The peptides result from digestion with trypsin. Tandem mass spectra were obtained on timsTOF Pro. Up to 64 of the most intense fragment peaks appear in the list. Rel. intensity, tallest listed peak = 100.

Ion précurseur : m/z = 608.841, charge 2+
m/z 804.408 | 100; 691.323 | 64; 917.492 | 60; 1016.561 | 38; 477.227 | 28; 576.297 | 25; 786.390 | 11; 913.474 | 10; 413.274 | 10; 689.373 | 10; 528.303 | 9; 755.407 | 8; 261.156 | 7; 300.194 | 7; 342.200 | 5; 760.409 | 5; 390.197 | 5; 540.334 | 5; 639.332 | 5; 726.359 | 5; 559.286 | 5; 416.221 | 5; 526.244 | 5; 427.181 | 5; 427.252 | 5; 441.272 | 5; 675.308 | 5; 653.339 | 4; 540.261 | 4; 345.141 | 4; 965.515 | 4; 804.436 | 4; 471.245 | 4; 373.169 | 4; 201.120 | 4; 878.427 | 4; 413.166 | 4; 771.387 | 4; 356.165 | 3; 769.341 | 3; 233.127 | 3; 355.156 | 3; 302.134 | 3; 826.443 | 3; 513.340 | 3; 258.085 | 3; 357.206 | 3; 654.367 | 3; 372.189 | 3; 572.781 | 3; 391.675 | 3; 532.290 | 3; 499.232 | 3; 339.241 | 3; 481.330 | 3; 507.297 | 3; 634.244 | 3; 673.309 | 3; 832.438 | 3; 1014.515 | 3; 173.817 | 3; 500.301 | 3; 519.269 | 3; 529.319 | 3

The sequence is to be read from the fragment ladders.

Taking the precursor at m/z 608.841 with its charge of 2+, we get a neutral mass of 1215.667 Da.

y-ion series, C-terminus onward, starting at 19.018 (water plus a proton):
y2 261.156: +242.138 = tentatively E + L/I, or K + N, order unknown
y3 390.197: +129.041 = E
y4 477.227: +87.030 = S
y5 576.297: +99.070 = V
y6 691.323: +115.026 = D
y7 804.408: +113.085 = L/I
y8 917.492: +113.084 = L/I
y9 1016.561: +99.069 = V
Remainder from the last y ion to MH+: 200.11 = tentatively L/I + S, or T + V, order unknown

The b ladder begins at 1.007 (a proton) and is read from the N-terminus:
b2 201.120: +200.113 = tentatively L/I + S, or T + V, order unknown
b3 300.194: +99.074 = V
b4 413.274: +113.080 = L/I

Together the steps give [200.113]VLLDVSE[242.138], with each open stretch written as its mass. Each L may be isoleucine.

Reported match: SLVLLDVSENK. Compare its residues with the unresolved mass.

200.113 = SL (calculated 200.116)
242.138 = NK (calculated 242.138)
The peptide's calculated mass is 1215.671 Da.

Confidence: confident, 99%
What each peak is: 261.156 is y2, 390.197 is y3, 477.227 is y4, 576.297 is y5, 691.323 is y6, 804.408 is y7, 917.492 is y8, 1016.561 is y9, 201.120 is b2, 300.194 is b3, 413.274 is b4, 372.189 is y3-H2O, 373.169 is y3-NH3, 673.309 is y6-H2O, 786.390 is y7-H2O, 302.134 is int. DVS, 342.200 is int. LLD, 441.272 is int. VLLD